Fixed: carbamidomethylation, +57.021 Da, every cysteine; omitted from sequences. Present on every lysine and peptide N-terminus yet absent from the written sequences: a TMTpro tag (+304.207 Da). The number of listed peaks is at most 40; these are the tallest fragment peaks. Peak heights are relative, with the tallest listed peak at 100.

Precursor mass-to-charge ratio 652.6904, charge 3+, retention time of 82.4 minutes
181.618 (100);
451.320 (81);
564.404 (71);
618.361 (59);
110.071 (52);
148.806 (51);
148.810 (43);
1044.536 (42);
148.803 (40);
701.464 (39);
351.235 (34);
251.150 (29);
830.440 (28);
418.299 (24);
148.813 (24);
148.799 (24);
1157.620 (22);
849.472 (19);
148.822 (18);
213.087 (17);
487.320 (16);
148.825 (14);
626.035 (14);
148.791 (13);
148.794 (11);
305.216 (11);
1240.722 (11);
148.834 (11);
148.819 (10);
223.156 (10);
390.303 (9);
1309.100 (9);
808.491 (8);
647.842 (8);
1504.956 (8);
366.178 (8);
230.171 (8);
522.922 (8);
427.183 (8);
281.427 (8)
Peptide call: IS[+79.9663]MPDVDLHIK - 0.50; or IS[+79.9663]MPDVDLHLK - 0.50
Leucine and isoleucine cannot be told apart here.
Neutral mass: 1955.049 Da
Peaks accounted for (first sequence): 110.071 imm H, 213.087 internal-PD, 223.156 internal-LH-CO, 251.150 internal-LH, 305.216 whole tag, 351.235 y3(2+), 366.178 internal-DLH, 390.303 a1, 418.299 b1, 427.183 internal-PDVD, 451.320 y1, 487.320 b2-H3PO4, 564.404 y2, 618.361 b3-H3PO4, 647.842 b9-H3PO4(2+), 701.464 y3, 830.440 b5-H3PO4, 1044.536 b7-H3PO4, 1157.620 b8-H3PO4, 1240.722 y8

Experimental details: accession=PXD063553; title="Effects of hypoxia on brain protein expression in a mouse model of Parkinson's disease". Organism of origin: Mus musculus. The protease used was trypsin. Fragmented using HCD.